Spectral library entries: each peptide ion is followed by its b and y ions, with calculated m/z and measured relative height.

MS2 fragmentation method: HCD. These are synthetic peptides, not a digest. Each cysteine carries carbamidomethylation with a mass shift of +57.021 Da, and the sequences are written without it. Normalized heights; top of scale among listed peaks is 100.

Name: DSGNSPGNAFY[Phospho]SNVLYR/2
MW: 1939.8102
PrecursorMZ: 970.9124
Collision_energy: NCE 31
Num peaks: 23
175.119 19 y1
203.066 6 b2
260.088 1 b3
338.182 25 y2
374.131 7 b4
451.266 34 y3
461.163 21 b5
550.335 9 y4
571.258 2 y8²⁺
606.776 2 y9²⁺
664.378 7 y5
729.280 1 b8
740.835 100 y12²⁺
751.410 30 y6
784.351 13 y13²⁺
800.317 4 b9
994.439 47 y7
1141.508 66 y8
1212.545 51 y9
1326.588 13 y10
1383.609 20 y11
1480.662 52 y12
1567.694 2 y13

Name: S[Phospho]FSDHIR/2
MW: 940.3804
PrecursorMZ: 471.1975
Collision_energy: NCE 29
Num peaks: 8
175.119 77 y1
288.203 51 y2
314.164 31 y5²⁺
387.698 12 y6²⁺
425.262 85 y3
540.289 54 y4
627.321 100 y5
774.389 7 y6

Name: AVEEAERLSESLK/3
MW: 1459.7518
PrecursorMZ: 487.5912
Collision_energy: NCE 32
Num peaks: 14
147.113 14 y1
171.113 14 b2
260.197 4 y2
347.229 6 y3
416.748 2 y7²⁺
476.271 1 y4
481.269 2 y8²⁺
516.788 12 y9²⁺
563.304 3 y5
581.309 20 y10²⁺
629.278 1 b6
645.830 100 y11²⁺
676.388 2 y6
695.365 11 y12²⁺

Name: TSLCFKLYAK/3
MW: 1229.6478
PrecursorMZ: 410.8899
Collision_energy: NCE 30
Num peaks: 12
147.113 55 y1
189.087 27 b2
218.150 40 y2
381.213 35 y3
385.234 7 y6²⁺
465.249 100 y7²⁺
494.297 38 y4
521.791 49 y8²⁺
565.307 50 y9²⁺
622.392 31 y5
769.461 68 y6
929.491 76 y7

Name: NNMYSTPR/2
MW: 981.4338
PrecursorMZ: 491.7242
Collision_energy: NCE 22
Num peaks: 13
175.119 3 y1
229.093 66 b2
272.172 18 y2
360.134 40 b3
373.219 15 y3
377.681 6 y6²⁺
434.703 7 y7²⁺
460.251 66 y4
523.197 7 b4
610.229 2 b5
623.315 100 y5
754.355 60 y6
868.398 2 y7

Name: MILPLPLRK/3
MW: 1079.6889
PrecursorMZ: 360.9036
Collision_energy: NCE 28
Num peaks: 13
147.113 1 y1
245.132 15 b2
257.179 15 y4²⁺
303.214 2 y2
313.721 2 y5²⁺
358.216 11 b3
362.247 29 y6²⁺
416.298 8 y3
418.789 10 y7²⁺
455.269 5 b4
513.351 100 y4
626.435 13 y5
723.488 33 y6

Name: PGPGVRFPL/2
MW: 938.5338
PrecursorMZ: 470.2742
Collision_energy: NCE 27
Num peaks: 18
132.102 14 y1
155.081 19 b2
229.155 6 y2
309.156 3 b4
356.200 3 b7²⁺
376.223 2 y3
393.237 100 y7²⁺
404.727 15 b8²⁺
408.224 2 b5
421.748 13 y8²⁺
532.324 6 y4
564.325 3 b6
631.393 5 y5
688.414 14 y6
711.394 5 b7
785.467 33 y7
808.446 13 b8
842.488 51 y8

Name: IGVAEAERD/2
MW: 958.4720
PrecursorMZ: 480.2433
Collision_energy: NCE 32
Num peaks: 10
171.113 27 b2
270.181 10 b3
290.146 6 y2
341.218 2 b4
419.188 3 y3
490.226 27 y4
619.268 37 y5
690.305 100 y6
789.374 22 y7
846.395 84 y8

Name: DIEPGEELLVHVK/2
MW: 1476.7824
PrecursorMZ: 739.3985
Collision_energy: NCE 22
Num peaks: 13
229.118 16 b2
358.161 12 b3
383.240 5 y3
482.309 4 y4
560.822 100 y10²⁺
595.393 2 y5
625.343 18 y11²⁺
681.885 2 y12²⁺
708.477 2 y6
837.519 4 y7
1095.557 2 b10
1120.636 35 y10
1249.679 4 y11

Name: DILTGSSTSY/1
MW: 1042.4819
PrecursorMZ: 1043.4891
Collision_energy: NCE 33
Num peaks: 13
182.081 6 y1
229.118 100 b2
269.113 28 y2
342.202 68 b3
370.161 14 y3
443.250 49 b4
457.193 6 y4
500.271 18 b5
587.304 24 b6
601.246 7 y6
674.336 4 b7
702.294 15 y7
815.378 9 y8